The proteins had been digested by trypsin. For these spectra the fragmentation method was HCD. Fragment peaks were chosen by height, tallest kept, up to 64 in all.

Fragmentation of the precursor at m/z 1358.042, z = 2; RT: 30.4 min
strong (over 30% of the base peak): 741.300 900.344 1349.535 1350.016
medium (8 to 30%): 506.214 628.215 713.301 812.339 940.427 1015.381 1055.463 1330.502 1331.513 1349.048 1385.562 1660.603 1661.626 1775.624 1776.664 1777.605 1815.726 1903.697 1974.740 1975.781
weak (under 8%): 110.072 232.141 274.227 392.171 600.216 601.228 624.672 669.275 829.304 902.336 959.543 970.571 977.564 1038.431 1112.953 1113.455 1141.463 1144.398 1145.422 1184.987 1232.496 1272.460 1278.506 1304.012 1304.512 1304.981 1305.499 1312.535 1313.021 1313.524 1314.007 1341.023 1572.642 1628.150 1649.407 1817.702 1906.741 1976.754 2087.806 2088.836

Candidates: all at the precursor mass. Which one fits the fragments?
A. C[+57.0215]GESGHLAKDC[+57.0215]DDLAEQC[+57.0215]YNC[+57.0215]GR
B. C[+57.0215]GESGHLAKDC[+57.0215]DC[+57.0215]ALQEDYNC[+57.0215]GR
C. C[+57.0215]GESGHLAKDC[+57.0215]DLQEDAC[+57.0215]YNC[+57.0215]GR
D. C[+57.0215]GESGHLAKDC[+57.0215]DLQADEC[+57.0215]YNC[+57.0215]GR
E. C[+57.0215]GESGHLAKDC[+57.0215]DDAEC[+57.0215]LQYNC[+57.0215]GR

C - C[+57.0215]GESGHLAKDC[+57.0215]DLQEDAC[+57.0215]YNC[+57.0215]GR. Matched ions (b and y): 18 for A, 17 for B, 23 for C, 20 for D and 17 for E.

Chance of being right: 99%
Ions assigned: 110.072 -> H immonium; 232.141 -> y2; 392.171 -> y3; 506.214 -> y4; 600.216 -> a6; 628.215 -> b6; 669.275 -> y5; 713.301 -> b13-H2O++; 741.300 -> b7; 812.339 -> b8; 829.304 -> y6; 900.344 -> y7; 940.427 -> b9; 1015.381 -> y8; 1038.431 -> b10-NH3; 1055.463 -> b10; 1112.953 -> y18++; 1113.455 -> y18++ iso1; 1141.463 -> y19++; 1144.398 -> y9; 1184.987 -> y20++; 1272.460 -> y10; 1330.502 -> b12; 1331.513 -> b12 iso1; 1349.048 -> prec-H2O++; 1349.535 -> prec-NH3++; 1385.562 -> y11; 1660.603 -> y13; 1775.624 -> y14; 1815.726 -> b16; 1974.740 -> y16